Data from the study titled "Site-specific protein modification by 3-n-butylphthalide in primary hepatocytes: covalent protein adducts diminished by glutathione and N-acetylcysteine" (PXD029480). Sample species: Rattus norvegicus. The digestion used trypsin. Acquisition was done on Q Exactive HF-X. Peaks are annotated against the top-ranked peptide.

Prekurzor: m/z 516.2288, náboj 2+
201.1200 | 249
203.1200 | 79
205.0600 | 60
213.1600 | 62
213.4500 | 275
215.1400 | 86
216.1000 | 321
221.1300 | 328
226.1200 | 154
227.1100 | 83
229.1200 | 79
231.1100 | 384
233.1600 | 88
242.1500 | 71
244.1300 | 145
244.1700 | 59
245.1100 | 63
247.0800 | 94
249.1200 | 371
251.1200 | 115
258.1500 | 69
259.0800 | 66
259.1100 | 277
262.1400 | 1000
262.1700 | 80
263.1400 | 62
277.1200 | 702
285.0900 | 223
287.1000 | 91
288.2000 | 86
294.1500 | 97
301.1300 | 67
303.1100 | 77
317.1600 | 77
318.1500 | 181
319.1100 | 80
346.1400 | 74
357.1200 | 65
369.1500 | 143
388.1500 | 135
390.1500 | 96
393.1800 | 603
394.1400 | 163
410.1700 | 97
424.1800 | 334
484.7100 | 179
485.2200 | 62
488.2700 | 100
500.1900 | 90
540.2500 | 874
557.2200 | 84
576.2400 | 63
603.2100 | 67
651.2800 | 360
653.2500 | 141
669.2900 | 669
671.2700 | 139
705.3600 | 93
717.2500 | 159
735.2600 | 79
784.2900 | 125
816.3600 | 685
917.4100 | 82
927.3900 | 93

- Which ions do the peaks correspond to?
  y2 +DK at 262.1400 | y3 +M at 393.1800 | y4 +F at 540.2500 | y5 +E at 669.2900 | y6 +F at 816.3600 | y7 +T at 917.4100 | b2 +NT at 216.1000 | y2-H2O at 244.1300 | y2-NH3 at 245.1100 | y5-H2O at 651.2800 | b3-NH3 at 346.1400

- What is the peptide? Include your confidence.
  NTFEFMDK - confident

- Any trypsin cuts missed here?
  Missed sites: 0.